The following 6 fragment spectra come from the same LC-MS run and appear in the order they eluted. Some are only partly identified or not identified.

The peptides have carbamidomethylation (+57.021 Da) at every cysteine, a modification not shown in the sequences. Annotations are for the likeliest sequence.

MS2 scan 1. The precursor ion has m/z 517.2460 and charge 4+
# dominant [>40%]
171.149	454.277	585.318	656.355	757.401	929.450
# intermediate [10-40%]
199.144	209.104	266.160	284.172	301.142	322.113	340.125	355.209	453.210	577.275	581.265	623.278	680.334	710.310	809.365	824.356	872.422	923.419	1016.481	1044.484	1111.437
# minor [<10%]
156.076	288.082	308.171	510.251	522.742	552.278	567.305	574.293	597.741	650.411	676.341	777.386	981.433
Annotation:
| m/z | ion |
|---|---|
| 284.172 | y2 |
| 355.209 | y3 |
| 454.277 | y4 |
| 585.318 | y5 |
| 656.355 | y6 |
| 757.401 | y7 |
| 872.422 | y8 |
| 929.450 | y9 |
| 1044.484 | y10 |
| 522.742 | y10^2 |
| 623.278 | y17^3 |
| 199.144 | b2 |
| 266.160 | y2-H2O |
| 171.149 | a2 |
| 209.104 | int AH |
| 288.082 | int N(+0.98)GD |
| 308.171 | int VAH |
| 322.113 | int SDH-H2O |
| 340.125 | int SDH |
| 453.210 | int SDHL |
Suggested sequence: VVSDHLQENN(+0.98)GDTAMVAHK
Reliability: fairly confident
Not ruled out: none in contention
Modified residues: deamidation on N10
Precursor error: +0.7 ppm
Neutral mass: 2064.955 Da
Stretches of unproven order: S3-N9, H18-K19

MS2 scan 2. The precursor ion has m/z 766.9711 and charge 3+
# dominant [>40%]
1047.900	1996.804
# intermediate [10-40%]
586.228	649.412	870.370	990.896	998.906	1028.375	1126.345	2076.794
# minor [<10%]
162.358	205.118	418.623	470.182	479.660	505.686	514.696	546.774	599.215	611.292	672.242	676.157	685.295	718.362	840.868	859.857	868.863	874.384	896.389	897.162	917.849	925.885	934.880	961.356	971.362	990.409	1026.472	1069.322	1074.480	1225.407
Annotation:
| m/z | ion |
|---|---|
| 205.118 | y2 |
| 1074.480 | y10 |
| 470.182 | b4 |
| 672.242 | b6 |
| 1069.322 | b9 |
| 1126.345 | b10 |
| 1225.407 | b11 |
| 917.849 | b17^2 |
| 1047.900 | b19^2 |
| 685.295 | y6-H2O |
| 971.362 | b9-H3PO4 |
| 1028.375 | b10-H3PO4 |
| 514.696 | b10-H3PO4^2 |
| 868.863 | b17-H3PO4^2 |
| 1996.804 | b19-H3PO4 |
| 2076.794 | b19-H2O |
| 998.906 | b19-H3PO4^2 |
Suggested sequence: ACTHSDS(+79.97)TEGVGQVSHTMEVS
Reliability: leaning
Not ruled out: ACTHSDST(+79.97)EGVGQVSHTMEVS [doubtful]
Neutral mass: 2297.891 Da

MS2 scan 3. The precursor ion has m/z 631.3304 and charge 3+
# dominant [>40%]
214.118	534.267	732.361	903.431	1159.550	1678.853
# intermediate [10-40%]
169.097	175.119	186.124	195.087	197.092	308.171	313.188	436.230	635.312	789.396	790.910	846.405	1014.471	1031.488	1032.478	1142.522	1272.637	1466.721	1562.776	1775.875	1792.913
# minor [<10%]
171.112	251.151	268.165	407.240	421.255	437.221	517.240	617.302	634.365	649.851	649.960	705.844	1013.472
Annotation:
| m/z | ion |
|---|---|
| 175.119 | y1 |
| 437.221 | y3 |
| 534.267 | y4 |
| 635.312 | y5 |
| 732.361 | y6 |
| 789.396 | y7 |
| 846.405 | y8 |
| 903.431 | y9 |
| 1031.488 | y10 |
| 1159.550 | y11 |
| 1272.637 | y12 |
| 1466.721 | y14 |
| 1678.853 | y16 |
| 1792.913 | y17 |
| 214.118 | b2 |
| 313.188 | b3 |
| 517.240 | y4-NH3 |
| 617.302 | y5-H2O |
| 1013.472 | y10-H2O |
| 1014.471 | y10-NH3 |
| 1142.522 | y11-NH3 |
| 1562.776 | y15-NH3 |
| 1775.875 | y17-NH3 |
| 197.092 | b2-NH3 |
| 186.124 | a2 |
| 171.112 | int LG |
| 195.087 | int GH |
| 251.151 | int HL |
| 308.171 | int LGH |
| 407.240 | int VLGH |
| 421.255 | int LGHL |
| 436.230 | int GHLQ |
Suggested sequence: VNVLGHLQQGGGPTPFDR
Reliability: leaning
Not ruled out: none in contention
Neutral mass: 1890.969 Da

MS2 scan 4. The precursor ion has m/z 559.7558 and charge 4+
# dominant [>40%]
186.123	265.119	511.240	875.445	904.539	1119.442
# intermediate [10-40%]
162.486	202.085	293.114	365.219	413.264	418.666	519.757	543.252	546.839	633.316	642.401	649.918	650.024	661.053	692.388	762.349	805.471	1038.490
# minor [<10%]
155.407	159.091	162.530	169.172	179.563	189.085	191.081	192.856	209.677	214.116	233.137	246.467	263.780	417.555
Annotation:
| m/z | ion |
|---|---|
| 365.219 | y3 |
| 633.316 | y5 |
| 875.445 | y7 |
| 519.757 | y8^2 |
| 293.114 | b2 |
| 511.240 | y8-NH3^2 |
| 265.119 | a2 |
| 543.252 | int YLEH |
Suggested sequence: YESEKNN(+0.98)GAGFYLEHMAFK
Reliability: leaning
Not ruled out: YESEKN(+0.98)NGAGFYLEHMAFK [doubtful]
Neutral mass: 2234.994 Da

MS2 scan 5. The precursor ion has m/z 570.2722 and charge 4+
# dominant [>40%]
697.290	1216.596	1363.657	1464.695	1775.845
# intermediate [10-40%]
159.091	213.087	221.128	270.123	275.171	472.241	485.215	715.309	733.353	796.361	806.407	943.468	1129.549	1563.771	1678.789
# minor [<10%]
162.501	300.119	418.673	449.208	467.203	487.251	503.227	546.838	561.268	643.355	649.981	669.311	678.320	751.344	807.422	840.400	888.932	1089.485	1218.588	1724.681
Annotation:
| m/z | ion |
|---|---|
| 275.171 | y3 |
| 487.251 | y5 |
| 643.355 | y6 |
| 806.407 | y7 |
| 943.468 | y8 |
| 472.241 | y8^2 |
| 1129.549 | y9 |
| 1216.596 | y10 |
| 1363.657 | y11 |
| 1464.695 | y12 |
| 1563.771 | y13 |
| 1678.789 | y14 |
| 1775.845 | y15 |
| 503.227 | b4 |
| 715.309 | b6 |
| 485.215 | b4-H2O |
| 697.290 | b6-H2O |
| 796.361 | b7-H2O |
| 213.087 | int PD |
| 300.119 | int SPD |
| 159.091 | W immonium |
Suggested sequence: QWTSPDVTFSWHYRPDGAK
Reliability: confident
Not ruled out: none in contention
Modified residues: none
Precursor error: -0.3 ppm
Neutral mass: 2277.060 Da
Stretches of unproven order: Q1-S4, P15-D16, G17-K19

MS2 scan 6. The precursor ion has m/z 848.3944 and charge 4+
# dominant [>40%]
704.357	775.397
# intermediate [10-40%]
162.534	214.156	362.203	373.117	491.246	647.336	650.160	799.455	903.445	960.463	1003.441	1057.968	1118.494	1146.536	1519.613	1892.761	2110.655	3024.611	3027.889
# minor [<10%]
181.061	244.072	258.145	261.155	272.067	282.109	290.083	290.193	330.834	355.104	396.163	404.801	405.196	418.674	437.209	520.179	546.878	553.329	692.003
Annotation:
| m/z | ion |
|---|---|
| 261.155 | y3 |
| 362.203 | y4 |
| 491.246 | y5 |
| 647.336 | y7 |
| 704.357 | y8 |
| 775.397 | y9 |
| 903.445 | y11 |
| 960.463 | y12 |
| 1057.968 | b18-NH3^2 |
| 214.156 | a2 |
| 258.145 | int VSA |
Suggested sequence: QLPDKWQHDLFDN(+0.98)GYSVSAGGGGGGAAGGVETGGK
Reliability: tentative
Not ruled out: none in contention
Neutral mass: 3389.548 Da

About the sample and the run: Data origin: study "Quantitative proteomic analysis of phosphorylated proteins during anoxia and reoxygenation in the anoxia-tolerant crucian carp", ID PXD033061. Sample species: Carassius carassius. The enzyme used for digestion was trypsin. Instrument used: Q Exactive.